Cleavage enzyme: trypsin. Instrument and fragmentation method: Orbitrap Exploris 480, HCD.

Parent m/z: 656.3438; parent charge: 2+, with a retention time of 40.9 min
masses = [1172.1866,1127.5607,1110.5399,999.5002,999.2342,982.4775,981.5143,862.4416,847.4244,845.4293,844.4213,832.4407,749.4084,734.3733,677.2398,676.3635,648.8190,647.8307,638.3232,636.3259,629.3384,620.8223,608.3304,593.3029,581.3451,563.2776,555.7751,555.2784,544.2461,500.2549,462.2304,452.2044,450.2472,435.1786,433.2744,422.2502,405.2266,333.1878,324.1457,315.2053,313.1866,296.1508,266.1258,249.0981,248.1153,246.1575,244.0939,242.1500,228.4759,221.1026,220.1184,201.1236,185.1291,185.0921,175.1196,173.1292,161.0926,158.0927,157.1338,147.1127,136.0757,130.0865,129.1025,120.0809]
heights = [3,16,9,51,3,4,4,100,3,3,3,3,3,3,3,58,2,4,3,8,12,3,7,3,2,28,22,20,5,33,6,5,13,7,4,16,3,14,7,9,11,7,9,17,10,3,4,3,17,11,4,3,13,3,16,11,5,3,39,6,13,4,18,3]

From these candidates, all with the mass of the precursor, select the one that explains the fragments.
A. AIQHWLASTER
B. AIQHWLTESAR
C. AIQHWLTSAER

AIQHWLTESAR, choice B.

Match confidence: 99%
Annotation:
- 175.1196: y1 +R
- 246.1575: y2 +A
- 333.1878: y3 +S
- 462.2304: y4 +E
- 563.2776: y5 +T
- 676.3635: y6 +L
- 862.4416: y7 +W
- 999.5002: y8 +H
- 500.2549: y8++
- 1127.5607: y9 +Q
- 620.8223: y10++ +I
- 185.1291: b2 +AI
- 313.1866: b3 +Q
- 450.2472: b4 +H
- 636.3259: b5 +W
- 749.4084: b6 +L
- 158.0927: y1-NH3
- 982.4775: y8-NH3
- 1110.5399: y9-NH3
- 555.2784: y9-H2O++
- 555.7751: y9-NH3++
- 832.4407: b7-H2O
- 157.1338: a2
- 422.2502: a4
- 608.3304: a5
- 647.8307: prec-NH3++
- 242.1500: internal-IQ
- 266.1258: internal-QH
- 296.1508: internal-HW-CO
- 324.1457: internal-HW
- 452.2044: internal-QHW